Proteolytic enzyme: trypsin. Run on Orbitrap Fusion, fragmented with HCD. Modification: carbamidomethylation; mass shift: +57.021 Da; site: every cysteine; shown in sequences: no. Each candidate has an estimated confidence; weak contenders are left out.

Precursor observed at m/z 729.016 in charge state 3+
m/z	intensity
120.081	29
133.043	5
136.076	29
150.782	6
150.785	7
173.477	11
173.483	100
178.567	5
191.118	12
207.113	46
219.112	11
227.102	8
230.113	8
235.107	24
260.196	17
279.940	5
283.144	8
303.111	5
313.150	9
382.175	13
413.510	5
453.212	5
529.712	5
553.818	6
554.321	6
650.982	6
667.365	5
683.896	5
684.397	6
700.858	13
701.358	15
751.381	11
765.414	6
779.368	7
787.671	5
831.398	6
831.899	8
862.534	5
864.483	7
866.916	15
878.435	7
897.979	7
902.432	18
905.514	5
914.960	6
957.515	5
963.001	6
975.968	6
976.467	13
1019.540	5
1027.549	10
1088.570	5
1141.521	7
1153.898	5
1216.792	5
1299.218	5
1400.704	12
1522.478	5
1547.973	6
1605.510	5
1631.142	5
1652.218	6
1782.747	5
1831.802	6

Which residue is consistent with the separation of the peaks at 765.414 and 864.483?
The match is valine (V): gap 99.069, residue mass 99.068.

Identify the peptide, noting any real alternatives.
AYFAACTPEFYVFDKDLK
Match probability: 99%

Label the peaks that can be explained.
207.11: a2+; 120.08: imm F; 136.08: imm Y; 235.11: b2+; 902.43: y15++; 260.20: y2+; 866.92: y14++; 701.36: y11++ isotope; 382.18: b3+; 700.86: y11++; 976.47: y16++ isotope; 1400.70: y11+; 751.38: y12++; 1027.55: y8+; 831.90: y13++ isotope; 864.48: y7+; 975.97: y16++; 765.41: y6+; 650.98: y16+++; 831.40: y13++; 303.11: AAC internal; 133.04: imm C(cam); 453.21: b4+